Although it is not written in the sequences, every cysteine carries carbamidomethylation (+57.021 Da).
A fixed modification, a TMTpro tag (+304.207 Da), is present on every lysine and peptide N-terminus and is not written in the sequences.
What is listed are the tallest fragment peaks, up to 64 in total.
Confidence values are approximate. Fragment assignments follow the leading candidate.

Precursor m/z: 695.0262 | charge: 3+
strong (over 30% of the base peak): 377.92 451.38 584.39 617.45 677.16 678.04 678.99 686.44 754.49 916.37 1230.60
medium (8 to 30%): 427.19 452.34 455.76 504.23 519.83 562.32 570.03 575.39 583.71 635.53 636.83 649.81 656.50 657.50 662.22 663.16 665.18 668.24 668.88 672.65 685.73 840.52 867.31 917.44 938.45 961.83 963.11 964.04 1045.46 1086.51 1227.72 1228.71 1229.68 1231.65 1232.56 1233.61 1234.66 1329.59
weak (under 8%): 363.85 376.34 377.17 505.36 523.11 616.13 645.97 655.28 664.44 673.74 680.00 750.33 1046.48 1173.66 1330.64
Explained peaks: 376.34 (y3 +NSR), 562.32 (y4 +W), 916.37 (y7 +PEQ), 1045.46 (y8 +E), 523.11 (y8²⁺), 1173.66 (y9 +Q), 1230.60 (y10 +G), 616.13 (y10²⁺), 1329.59 (y11 +V), 504.23 (b2 +QA), 617.45 (b3 +I), 754.49 (b4 +H), 377.92 (b4²⁺), 455.76 (b6²⁺ +VG), 519.83 (b7²⁺ +Q), 584.39 (b8²⁺ +E), 656.50 (y11-H2O²⁺), 575.39 (b8-H2O²⁺), 917.44 (y7+i), 1046.48 (y8+i), 1231.65 (y10+i), 1330.64 (y11+i)
Candidates, best first:
#1 QAIHVGQEPEQWNSR (confidence 99%)
Precursor mass error: +0.0 ppm
Species: Mus musculus
Precursor neutral mass: 2082.057 Da
Order not shown by the fragments: Q1-A2, P9-Q11, N13-R15

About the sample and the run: Sample origin: Mus musculus. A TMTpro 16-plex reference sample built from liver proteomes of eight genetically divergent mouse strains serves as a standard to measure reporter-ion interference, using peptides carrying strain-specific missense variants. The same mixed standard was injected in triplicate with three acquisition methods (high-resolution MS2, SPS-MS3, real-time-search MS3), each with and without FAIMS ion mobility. Conditions of this sample: material: liver; mixed channels: liver from 8 mouse strains (129S1/SvImJ, A/J, C57BL/6J, CAST/EiJ, NOD/ShiLtJ, NZO/HlLtJ, PWK/PhJ, WSB/EiJ). The protease used was trypsin. MS/MS on Orbitrap Eclipse, fragmentation by CID. Fragment m/z values are accurate only to about 0.5.